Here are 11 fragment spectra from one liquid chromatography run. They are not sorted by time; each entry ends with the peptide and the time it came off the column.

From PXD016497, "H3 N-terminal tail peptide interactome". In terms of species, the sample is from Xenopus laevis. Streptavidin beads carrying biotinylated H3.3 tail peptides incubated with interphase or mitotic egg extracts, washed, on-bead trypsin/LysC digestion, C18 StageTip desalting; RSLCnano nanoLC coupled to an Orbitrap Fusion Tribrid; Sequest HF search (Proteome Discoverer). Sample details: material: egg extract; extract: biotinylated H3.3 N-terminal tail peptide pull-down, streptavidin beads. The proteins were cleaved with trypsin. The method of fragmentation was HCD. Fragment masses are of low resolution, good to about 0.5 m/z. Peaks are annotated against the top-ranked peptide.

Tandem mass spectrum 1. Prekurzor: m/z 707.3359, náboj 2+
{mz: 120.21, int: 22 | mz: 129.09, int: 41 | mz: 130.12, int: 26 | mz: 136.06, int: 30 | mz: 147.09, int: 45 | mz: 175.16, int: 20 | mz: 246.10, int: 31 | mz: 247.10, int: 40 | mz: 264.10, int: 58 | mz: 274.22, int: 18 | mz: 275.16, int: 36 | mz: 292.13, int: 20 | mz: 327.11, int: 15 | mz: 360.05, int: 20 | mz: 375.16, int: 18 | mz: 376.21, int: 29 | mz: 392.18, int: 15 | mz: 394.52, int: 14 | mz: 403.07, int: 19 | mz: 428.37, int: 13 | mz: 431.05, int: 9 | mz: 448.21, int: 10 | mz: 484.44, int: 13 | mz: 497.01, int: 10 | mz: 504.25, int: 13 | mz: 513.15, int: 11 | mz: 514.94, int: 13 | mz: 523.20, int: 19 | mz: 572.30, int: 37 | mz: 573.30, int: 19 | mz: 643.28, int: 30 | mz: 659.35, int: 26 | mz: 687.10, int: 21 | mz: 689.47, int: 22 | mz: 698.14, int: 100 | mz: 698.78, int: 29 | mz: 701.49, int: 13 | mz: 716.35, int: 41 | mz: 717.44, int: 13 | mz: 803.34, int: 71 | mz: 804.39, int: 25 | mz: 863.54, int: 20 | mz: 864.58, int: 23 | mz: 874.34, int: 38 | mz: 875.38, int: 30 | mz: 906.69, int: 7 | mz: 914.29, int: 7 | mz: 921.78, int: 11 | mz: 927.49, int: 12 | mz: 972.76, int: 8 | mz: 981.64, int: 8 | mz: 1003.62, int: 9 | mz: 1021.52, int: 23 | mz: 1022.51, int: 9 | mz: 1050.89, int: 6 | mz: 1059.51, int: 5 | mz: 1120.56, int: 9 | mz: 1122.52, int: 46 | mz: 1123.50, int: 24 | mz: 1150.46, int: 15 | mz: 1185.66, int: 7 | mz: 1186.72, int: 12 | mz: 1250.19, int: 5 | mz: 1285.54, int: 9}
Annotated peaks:
147.09,y1
246.10,y2
572.30,y5
659.35,y6
716.35,y7
803.34,y8
874.34,y9
1021.52,y10
1122.52,y11
1285.54,y12
643.28,y12^2
292.13,b2
129.09,y1-18
274.22,b2-18
275.16,b2-17
375.16,b3-18
376.21,b3-17
523.20,b4-17
1150.46,b11-18
264.10,a2
698.14,precursor-18^2
120.21,imm. F
136.06,imm. Y
717.44,y7 iso1
804.39,y8 iso1
1022.51,y10 iso1
1123.50,y11 iso1
Best match: QYTFASGSPDNVK, high, 99%
RT (min): 27.3

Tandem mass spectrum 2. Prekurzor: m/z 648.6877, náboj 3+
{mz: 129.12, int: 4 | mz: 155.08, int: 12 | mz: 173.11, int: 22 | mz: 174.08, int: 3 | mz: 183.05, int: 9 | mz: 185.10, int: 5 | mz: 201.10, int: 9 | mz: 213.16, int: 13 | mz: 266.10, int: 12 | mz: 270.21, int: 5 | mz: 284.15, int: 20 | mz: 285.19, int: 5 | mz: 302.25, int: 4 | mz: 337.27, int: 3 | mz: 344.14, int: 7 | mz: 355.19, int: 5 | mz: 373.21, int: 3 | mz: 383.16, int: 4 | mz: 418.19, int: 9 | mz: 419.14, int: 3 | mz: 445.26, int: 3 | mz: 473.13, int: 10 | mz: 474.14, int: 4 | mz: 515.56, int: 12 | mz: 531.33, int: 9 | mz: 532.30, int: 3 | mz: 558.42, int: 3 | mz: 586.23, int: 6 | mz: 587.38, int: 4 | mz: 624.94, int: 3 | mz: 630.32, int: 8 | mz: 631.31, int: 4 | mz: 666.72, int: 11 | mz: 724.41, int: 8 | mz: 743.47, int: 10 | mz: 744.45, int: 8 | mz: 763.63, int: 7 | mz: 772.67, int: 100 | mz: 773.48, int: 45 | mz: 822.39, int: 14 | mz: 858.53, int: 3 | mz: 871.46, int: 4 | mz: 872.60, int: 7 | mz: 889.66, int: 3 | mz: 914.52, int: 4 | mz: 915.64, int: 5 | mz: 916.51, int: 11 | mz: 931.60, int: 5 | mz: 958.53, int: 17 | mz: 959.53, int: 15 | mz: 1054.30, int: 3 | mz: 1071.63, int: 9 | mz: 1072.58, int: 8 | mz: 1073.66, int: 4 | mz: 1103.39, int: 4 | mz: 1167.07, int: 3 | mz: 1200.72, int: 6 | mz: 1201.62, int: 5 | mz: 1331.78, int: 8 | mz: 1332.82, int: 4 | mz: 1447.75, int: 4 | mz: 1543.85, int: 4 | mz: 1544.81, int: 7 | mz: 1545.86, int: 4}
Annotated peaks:
418.19,y3
531.33,y4
266.10,y4^2
630.32,y5
743.47,y6
871.46,y7
958.53,y8
1071.63,y9
1200.72,y10
1331.78,y11
666.72,y11^2
1543.85,y13
772.67,y13^2
515.56,y13^3
822.39,y14^2
872.60,y15^2
201.10,b2
302.25,b3
129.12,y1-18
183.05,b2-18
284.15,b3-18
383.16,b4-18
173.11,a2
419.14,y3 iso1
532.30,y4 iso1
1332.82,y11 iso1
Best match: LSTVPDMELSQLVLRDK, high, 99%
RT (min): 75.4

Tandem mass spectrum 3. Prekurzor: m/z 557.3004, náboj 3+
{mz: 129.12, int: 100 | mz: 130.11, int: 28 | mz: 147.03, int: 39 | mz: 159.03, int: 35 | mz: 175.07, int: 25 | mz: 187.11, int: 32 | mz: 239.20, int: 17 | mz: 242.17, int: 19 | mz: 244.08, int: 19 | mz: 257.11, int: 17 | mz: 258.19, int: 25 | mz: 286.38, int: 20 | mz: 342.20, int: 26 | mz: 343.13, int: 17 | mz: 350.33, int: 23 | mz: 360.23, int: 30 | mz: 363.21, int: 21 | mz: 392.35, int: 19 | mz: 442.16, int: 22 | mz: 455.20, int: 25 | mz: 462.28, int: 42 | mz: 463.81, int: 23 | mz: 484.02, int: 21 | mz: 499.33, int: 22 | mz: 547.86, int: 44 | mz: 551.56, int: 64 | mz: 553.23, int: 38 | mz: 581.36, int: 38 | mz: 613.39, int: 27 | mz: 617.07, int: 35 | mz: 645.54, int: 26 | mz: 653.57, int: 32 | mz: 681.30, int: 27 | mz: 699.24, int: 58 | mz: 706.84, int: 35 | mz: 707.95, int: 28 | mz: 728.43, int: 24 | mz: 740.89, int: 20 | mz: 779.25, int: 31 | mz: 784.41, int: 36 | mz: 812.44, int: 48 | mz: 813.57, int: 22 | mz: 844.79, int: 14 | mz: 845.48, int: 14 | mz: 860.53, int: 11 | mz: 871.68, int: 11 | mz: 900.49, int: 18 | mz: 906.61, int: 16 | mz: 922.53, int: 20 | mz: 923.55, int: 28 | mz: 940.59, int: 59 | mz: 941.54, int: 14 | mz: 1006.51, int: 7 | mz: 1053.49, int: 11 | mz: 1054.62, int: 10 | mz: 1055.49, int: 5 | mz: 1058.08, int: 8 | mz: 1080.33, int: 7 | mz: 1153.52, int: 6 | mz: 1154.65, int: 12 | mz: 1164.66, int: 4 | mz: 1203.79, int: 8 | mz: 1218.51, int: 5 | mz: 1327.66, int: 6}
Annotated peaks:
147.03,y1
699.24,y6
350.33,y6^2
812.44,y7
940.59,y8
1053.49,y9
1154.65,y10
706.84,y13^2
159.03,b2
258.19,b3
617.07,b7
129.12,y1-18
242.17,y2-18
681.30,y6-18
551.56,precursor-18^3
813.57,y7 iso1
941.54,y8 iso1
Best match: TGVSGNTIQLSTNHIK, high, 99%
RT (min): 18.5

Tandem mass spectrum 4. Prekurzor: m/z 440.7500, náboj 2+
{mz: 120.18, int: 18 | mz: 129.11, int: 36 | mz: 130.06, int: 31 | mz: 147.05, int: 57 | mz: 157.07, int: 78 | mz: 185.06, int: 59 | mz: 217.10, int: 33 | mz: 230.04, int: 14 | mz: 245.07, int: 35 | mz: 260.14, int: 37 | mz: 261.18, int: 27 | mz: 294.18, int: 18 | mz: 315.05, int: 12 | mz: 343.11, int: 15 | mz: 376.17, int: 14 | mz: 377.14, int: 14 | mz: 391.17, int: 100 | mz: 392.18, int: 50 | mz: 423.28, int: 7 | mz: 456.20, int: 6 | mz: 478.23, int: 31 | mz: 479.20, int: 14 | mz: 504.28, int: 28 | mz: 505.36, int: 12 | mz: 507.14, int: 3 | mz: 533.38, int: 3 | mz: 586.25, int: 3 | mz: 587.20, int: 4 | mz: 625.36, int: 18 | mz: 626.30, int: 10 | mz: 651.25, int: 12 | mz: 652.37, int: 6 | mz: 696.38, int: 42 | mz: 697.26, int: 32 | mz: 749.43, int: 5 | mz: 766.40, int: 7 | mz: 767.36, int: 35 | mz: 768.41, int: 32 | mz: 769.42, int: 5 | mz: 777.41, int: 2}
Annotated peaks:
147.05,y1
294.18,y2
391.17,y3
478.23,y4
625.36,y5
696.38,y6
767.36,y7
185.06,b2
587.20,b6
129.11,y1-18
749.43,y7-18
157.07,a2
120.18,imm. F
Best match: LAAFSPFK, high, 99%
RT (min): 48.3

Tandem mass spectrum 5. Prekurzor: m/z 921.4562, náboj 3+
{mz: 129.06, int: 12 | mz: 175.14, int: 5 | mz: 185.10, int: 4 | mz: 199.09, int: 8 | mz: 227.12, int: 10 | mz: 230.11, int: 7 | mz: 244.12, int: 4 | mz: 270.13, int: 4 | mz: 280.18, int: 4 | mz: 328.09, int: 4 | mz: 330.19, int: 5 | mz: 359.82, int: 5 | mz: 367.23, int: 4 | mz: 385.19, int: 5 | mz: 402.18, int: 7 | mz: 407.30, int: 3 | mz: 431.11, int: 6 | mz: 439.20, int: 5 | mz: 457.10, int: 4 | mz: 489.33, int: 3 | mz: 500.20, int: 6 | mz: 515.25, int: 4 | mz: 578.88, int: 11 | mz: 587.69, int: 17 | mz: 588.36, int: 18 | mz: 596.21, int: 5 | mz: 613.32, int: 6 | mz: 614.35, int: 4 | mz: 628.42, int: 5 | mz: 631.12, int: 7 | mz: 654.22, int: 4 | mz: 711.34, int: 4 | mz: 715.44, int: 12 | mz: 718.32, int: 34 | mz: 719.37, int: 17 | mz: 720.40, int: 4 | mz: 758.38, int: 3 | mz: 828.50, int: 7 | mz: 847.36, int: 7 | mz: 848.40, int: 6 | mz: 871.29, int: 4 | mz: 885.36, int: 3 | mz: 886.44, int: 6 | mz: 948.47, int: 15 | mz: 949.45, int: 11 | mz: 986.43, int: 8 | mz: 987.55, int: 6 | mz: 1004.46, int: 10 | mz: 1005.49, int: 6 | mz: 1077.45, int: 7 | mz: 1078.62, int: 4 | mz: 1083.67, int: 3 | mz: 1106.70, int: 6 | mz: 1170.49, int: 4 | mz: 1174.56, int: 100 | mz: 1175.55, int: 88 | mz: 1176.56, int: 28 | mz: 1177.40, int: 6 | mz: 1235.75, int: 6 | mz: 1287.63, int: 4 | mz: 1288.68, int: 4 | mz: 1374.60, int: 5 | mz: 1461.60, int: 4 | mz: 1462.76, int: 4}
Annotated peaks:
175.14,y1
718.32,y6
359.82,y6^2
847.36,y7
948.47,y8
1077.45,y9
1174.56,y10
587.69,y10^2
1287.63,y11
1374.60,y12
1461.60,y13
330.19,b3
431.11,b4
631.12,b6
1004.46,b10
578.88,y10-18^2
500.20,b5-18
613.32,b6-18
885.36,b9-18
986.43,b10-18
1170.49,b12-18
719.37,y6 iso1
949.45,y8 iso1
1005.49,b10 iso1
1078.62,y9 iso1
1175.55,y10 iso1
1288.68,y11 iso1
1462.76,y13 iso1
Best match: NSQTSLGSQTPSLSSLPETEPLTTMR, high, 99%
RT (min): 76.7

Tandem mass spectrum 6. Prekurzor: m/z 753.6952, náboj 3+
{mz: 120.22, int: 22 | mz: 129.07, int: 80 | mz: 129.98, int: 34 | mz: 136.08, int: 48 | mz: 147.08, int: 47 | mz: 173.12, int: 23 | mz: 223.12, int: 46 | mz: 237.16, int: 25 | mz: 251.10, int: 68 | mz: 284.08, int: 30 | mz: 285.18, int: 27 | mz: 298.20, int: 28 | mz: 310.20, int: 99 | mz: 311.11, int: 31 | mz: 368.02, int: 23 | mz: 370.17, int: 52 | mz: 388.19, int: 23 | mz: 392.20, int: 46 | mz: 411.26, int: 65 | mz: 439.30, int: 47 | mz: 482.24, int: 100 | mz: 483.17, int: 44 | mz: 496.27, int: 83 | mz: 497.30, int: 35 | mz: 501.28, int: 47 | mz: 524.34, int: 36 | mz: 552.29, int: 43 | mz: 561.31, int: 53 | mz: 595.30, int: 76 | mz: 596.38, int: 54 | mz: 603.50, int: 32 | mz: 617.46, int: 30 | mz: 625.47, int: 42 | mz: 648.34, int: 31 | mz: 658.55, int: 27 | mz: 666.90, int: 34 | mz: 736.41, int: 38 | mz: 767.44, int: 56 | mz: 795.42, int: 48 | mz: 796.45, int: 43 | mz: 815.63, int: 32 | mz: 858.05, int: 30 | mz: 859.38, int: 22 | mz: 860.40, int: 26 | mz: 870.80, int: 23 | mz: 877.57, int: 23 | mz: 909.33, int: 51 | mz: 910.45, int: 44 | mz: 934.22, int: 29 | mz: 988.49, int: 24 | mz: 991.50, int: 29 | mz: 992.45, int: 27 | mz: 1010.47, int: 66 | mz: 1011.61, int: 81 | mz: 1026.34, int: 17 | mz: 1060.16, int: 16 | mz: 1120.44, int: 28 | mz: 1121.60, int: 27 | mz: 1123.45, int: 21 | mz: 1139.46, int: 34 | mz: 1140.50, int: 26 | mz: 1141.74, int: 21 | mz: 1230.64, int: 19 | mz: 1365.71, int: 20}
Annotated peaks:
147.08,y1
310.20,y2
482.24,y4
595.30,y5
298.20,y5^2
795.42,y7
909.33,y8
1010.47,y9
1139.46,y10
251.10,b2
388.19,b3
501.28,b4
648.34,b5
877.57,b8
439.30,b8^2
991.50,b9
496.27,b9^2
1120.44,b10
625.47,b11^2
129.07,y1-18
370.17,b3-18
859.38,b8-18
860.40,b8-17
666.90,b12-18^2
767.44,b14-18^2
223.12,a2
120.22,imm. F
136.08,imm. Y
483.17,y4 iso1
1140.50,y10 iso1
Best match: HIHLFGDGNEETNSLLGDYK, high, 99%
RT (min): 57.7

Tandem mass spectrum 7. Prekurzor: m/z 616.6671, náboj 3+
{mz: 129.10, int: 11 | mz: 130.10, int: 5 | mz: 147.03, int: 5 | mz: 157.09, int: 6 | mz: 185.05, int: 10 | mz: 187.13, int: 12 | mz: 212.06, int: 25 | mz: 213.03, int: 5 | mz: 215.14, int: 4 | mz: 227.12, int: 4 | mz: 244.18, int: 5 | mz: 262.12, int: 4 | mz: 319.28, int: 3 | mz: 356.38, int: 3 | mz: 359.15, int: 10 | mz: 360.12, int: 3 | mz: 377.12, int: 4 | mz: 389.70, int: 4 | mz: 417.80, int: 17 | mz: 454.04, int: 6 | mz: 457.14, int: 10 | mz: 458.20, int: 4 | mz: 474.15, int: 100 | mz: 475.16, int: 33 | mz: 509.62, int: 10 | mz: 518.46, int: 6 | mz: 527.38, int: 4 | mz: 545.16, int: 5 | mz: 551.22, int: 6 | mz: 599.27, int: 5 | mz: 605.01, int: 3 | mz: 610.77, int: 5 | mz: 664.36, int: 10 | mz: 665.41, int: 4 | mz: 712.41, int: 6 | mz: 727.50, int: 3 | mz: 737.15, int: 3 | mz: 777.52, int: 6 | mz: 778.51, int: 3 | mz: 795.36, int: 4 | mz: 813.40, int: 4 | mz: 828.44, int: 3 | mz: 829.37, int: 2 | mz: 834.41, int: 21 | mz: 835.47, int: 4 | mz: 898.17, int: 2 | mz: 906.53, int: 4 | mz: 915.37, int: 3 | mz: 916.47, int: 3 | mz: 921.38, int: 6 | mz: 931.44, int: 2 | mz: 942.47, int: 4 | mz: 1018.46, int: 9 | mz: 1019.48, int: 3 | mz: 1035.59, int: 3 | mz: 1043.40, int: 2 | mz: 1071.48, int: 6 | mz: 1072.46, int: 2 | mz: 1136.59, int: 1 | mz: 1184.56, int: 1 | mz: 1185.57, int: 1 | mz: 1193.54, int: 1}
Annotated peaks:
147.03,y1
212.06,y3^2
664.36,y5
777.52,y6
906.53,y7
1035.59,y8
518.46,y8^2
1136.59,y9
1193.54,y10
244.18,b2
712.41,b7
813.40,b8
942.47,b9
1071.48,b10
1184.56,b11
129.10,y1-18
1018.46,y8-17
227.12,b2-17
795.36,b8-18
509.62,y8-18^2 or y8-17^2
665.41,y5 iso1
778.51,y6 iso1
1019.48,y8-17 iso1
1072.46,b10 iso1
Best match: SRPINSGTEEILEKFK, high, 99%
RT (min): 38.5

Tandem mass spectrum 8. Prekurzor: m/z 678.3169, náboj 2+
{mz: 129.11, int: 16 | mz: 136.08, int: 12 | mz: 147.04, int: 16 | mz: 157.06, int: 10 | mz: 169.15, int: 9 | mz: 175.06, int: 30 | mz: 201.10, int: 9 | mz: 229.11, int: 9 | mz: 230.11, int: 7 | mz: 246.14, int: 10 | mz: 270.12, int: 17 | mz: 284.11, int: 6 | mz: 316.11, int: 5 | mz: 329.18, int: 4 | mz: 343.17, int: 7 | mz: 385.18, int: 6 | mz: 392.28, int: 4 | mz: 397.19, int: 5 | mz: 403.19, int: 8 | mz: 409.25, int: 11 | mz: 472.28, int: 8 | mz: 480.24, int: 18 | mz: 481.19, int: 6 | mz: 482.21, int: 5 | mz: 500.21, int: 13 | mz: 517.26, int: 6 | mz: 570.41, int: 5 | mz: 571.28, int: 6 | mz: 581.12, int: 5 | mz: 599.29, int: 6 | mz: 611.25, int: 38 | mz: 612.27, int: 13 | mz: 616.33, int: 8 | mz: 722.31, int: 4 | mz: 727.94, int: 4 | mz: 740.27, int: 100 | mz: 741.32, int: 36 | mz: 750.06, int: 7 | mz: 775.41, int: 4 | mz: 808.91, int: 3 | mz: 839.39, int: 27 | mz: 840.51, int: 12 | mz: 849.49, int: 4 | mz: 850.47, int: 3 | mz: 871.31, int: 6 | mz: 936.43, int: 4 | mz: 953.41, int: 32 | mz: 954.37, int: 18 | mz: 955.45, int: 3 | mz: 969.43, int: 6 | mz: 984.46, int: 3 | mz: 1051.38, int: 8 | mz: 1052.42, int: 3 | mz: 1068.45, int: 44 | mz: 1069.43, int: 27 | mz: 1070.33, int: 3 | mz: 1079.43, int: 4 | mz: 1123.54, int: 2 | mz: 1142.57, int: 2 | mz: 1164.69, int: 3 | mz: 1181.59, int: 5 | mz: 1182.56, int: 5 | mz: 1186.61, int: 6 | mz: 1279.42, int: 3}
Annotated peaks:
246.14,y2
409.25,y3
480.24,y4
611.25,y5
740.27,y6
839.39,y7
953.41,y8
1068.45,y9
403.19,b4
517.26,b5
616.33,b6
229.11,y2-17
722.31,y6-18
936.43,y8-17
1051.38,y9-17
270.12,b3-18
385.18,b4-18
500.21,b5-17
599.29,b6-17
147.04,a2
157.06,b2-18 or y1-18
175.06,y1 or b2
136.08,imm. Y
481.19,y4 iso1
612.27,y5 iso1
741.32,y6 iso1
840.51,y7 iso1
954.37,y8 iso1
1052.42,y9-17 iso1
1069.43,y9 iso1
Best match: SSLDNVEMAYAR, high, 99%
RT (min): 42.7

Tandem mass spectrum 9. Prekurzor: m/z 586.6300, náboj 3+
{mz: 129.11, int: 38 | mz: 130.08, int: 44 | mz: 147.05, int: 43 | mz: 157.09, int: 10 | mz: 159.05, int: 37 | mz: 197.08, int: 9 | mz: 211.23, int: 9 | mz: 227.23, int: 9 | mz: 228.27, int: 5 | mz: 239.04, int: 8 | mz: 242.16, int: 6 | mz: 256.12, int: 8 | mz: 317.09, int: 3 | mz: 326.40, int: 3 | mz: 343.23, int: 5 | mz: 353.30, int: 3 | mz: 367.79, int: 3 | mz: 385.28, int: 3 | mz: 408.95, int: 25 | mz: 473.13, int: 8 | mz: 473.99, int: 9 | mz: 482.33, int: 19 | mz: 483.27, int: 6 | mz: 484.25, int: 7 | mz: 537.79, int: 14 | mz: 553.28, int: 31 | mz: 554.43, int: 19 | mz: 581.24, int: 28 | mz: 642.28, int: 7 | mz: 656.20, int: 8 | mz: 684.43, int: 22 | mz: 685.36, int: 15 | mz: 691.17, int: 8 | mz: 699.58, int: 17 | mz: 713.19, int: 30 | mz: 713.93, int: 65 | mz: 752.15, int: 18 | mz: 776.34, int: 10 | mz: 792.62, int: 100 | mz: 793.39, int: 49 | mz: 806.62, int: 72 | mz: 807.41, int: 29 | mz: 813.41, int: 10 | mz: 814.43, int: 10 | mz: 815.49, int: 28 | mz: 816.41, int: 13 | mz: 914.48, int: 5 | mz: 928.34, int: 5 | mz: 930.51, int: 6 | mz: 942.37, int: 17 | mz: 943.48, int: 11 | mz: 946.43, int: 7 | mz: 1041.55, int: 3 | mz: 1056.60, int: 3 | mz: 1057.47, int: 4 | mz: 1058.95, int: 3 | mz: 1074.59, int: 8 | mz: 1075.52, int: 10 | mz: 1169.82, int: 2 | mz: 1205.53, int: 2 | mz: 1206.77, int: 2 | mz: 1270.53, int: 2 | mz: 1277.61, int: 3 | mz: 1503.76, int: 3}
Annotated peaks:
147.05,y1
408.95,y7^2
473.13,y8^2
1074.59,y9
537.79,y9^2
1205.53,y10
752.15,y13^2
256.12,b2
353.30,b3
482.33,b4
553.28,b5
684.43,b6
813.41,b7
942.37,b8
1041.55,b9
656.20,b11^2
713.19,b13^2
806.62,b14^2
130.08,y1-17
928.34,y8-17
1057.47,y9-17
239.04,b2-17
129.11,a1 or y1-18
159.05,imm. W
483.27,b4 iso1
943.48,b8 iso1
Best match: RVPEAMEEVRNGGWK, high, 99%
RT (min): 17.8

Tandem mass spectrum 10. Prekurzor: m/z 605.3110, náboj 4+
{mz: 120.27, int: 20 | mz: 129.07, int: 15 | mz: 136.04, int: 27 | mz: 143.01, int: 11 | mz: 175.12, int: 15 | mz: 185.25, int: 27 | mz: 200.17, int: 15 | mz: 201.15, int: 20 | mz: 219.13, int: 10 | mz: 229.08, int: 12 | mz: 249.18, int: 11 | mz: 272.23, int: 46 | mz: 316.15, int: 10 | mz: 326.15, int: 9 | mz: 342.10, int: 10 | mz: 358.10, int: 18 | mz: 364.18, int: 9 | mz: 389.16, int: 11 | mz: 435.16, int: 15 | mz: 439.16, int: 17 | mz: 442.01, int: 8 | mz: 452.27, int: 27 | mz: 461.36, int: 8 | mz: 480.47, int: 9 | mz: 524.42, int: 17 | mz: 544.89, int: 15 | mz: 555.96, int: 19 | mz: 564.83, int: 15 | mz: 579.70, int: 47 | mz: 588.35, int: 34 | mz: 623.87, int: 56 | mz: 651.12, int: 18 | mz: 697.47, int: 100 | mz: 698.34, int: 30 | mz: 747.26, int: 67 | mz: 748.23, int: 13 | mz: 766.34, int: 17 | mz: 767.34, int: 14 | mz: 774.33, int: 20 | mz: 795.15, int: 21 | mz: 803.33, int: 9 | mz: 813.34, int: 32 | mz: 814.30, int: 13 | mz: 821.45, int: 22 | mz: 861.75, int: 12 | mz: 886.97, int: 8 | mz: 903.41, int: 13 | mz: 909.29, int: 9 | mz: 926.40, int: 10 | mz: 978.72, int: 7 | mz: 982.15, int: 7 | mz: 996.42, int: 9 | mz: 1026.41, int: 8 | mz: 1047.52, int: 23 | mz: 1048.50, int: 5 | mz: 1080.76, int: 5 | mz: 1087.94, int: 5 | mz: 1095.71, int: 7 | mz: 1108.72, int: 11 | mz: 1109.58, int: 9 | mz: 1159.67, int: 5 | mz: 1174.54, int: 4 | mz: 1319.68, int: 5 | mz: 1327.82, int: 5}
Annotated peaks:
175.12,y1
766.34,y6
903.41,y7
452.27,y7^2
1047.52,y9
524.42,y9^2
588.35,y10^2
623.87,y11^2
697.47,y12^2
747.26,y13^2
803.33,y14^2
982.15,y17^2
813.34,b7
926.40,b8
439.16,b4-17
814.30,b7 iso1
1048.50,y9 iso1
Best match: QVLDLEDLVFAQGSHFMANKR, high, 99%
RT (min): 83.9

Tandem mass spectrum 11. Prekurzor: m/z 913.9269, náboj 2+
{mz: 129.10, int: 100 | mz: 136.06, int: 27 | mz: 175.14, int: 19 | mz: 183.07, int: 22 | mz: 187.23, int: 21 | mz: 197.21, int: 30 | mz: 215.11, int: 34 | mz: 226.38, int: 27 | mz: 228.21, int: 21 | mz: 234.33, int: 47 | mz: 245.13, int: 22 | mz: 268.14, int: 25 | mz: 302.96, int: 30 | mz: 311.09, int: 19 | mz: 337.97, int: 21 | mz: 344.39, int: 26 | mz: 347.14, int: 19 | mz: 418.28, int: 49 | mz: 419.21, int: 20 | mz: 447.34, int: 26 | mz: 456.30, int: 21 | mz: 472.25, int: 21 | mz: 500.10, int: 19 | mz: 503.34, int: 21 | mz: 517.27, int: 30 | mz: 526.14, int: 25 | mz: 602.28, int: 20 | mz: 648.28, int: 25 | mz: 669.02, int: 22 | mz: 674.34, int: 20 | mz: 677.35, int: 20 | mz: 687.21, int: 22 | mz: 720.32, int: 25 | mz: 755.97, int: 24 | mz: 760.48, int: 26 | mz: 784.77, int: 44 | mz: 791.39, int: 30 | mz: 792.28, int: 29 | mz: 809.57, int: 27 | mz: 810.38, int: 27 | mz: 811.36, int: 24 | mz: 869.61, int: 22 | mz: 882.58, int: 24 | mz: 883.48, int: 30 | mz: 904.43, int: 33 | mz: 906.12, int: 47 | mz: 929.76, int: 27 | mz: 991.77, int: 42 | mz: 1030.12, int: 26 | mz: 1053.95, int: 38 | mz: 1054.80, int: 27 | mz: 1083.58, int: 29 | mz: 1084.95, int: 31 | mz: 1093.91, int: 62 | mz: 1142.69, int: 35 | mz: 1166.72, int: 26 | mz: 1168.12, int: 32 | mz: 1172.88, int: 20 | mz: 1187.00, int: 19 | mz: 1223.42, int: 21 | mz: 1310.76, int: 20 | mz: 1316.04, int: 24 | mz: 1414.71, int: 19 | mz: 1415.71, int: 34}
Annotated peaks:
234.33,y2
347.14,y3
418.28,y4
648.28,y6
447.34,y8^2
1310.76,y12
215.11,b2
129.10,y1-18
197.21,b2-18
268.14,b3-18
187.23,a2
677.35,a7
517.27,b5 or y5
904.43,precursor-18^2
Best match: LTAQCSTDNNMMVAISK, high, 99%
RT (min): 51.5